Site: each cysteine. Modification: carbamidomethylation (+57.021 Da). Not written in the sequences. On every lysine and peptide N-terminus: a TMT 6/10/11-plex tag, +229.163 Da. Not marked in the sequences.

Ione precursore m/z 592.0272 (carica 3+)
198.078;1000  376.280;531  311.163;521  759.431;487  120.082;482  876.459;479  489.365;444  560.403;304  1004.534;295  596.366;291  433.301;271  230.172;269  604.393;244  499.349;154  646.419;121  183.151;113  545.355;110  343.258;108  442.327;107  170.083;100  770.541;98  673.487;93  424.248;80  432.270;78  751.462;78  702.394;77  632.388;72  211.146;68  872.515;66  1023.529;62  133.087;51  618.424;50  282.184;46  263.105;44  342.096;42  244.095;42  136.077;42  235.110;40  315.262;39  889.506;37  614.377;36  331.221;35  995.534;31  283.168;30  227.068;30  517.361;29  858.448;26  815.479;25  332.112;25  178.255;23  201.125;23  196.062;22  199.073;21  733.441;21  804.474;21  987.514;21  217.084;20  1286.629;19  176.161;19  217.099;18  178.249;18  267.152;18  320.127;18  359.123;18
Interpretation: LVGFDQDPLAIK
Confidence in the match: almost certain, 99%
Modified residues: only the fixed ones; Explained intensity: 39%; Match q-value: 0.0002; From protein: Ribosomal RNA small subunit methyltransferase H (rsmH, B8FT64); Location: 49-60; Precursor neutral mass: 1773.060 Da; Order taken from the database: D5-Q6
Annotation:
y1 376.280
y2 489.365
y3 560.403
y4 673.487
y5 770.541
b1 343.258
b2 442.327
b3 499.349
b4 646.419
b6 889.506
b7 1004.534
b7-NH3 987.514
a1 315.262
a4 618.424
int. PLA 282.184
int. GFD 320.127
int. DQD 359.123
imm F 120.082
tag ion 230.172

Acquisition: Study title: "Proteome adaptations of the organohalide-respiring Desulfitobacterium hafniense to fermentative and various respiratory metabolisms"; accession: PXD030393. Organism(s): Desulfitobacterium hafniense DCB-2. Sample details: strain: DCB-2; material: cells; extract: OFF-Gel peptide fraction; fraction: 01. Proteolysis was carried out with trypsin. Fragment spectra were generated by HCD and measured on Orbitrap Fusion Lumos.